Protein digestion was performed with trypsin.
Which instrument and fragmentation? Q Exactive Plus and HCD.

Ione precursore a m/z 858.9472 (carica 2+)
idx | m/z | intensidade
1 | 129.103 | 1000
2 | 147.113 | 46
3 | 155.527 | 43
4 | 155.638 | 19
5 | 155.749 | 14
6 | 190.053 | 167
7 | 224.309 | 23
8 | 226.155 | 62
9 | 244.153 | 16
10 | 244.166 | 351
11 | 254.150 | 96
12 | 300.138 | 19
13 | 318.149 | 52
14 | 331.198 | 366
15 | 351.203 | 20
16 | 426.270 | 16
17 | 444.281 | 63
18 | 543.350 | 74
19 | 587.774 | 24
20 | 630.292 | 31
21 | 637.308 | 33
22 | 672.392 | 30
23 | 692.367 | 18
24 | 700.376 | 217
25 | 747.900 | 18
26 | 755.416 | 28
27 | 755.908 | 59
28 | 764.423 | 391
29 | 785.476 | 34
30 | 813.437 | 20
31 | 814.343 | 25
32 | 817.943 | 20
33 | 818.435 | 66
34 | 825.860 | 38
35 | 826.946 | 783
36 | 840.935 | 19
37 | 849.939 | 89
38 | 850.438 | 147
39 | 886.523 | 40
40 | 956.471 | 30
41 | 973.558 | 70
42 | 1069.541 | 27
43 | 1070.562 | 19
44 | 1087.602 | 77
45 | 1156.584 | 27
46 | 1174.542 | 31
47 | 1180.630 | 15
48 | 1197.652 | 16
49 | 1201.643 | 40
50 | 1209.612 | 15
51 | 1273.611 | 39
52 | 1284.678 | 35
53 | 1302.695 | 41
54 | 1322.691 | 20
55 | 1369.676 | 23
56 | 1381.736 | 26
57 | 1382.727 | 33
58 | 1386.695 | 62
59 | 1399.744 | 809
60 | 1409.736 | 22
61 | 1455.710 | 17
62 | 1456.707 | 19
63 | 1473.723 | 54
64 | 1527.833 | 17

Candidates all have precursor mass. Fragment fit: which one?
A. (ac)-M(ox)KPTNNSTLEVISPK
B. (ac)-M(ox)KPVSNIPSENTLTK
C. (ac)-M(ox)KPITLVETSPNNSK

A, (ac)-M(ox)KPTNNSTLEVISPK. Matched b and y ions by option: 25 for A, 8 for B and 9 for C.

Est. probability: 0.99
Fragment matches:
129.103 y1-H2O+
147.113 y1+
190.053 b1+
226.155 y2-H2O+
244.166 y2+
254.150 b2-CH4SO+
300.138 b2-H2O+
318.149 b2+
331.198 y3+
351.203 b3-CH4SO+
426.270 y4-H2O+
444.281 y4+
543.350 y5+
587.774 b10++
630.292 b5+
637.308 b11++
672.392 y6+
700.376 y13++
755.416 y14-H2O++
755.908 y14-NH3++
764.423 y14++
785.476 y7+
814.343 b7-NH3+
826.946 p-CH4SO++
849.939 p-H2O++
850.438 p-NH3++
886.523 y8+
973.558 y9+
1087.602 y10+
1174.542 b10+
1201.643 y11+
1209.612 b11-CH4SO+
1273.611 b11+
1284.678 y12-H2O+
1302.695 y12+
1322.691 b12-CH4SO+
1369.676 b12-NH3+
1381.736 y13-H2O+
1382.727 y13-NH3+
1386.695 b12+
1399.744 y13+
1409.736 b13-CH4SO+
1455.710 b13-H2O+
1456.707 b13-NH3+
1473.723 b13+
1527.833 y14+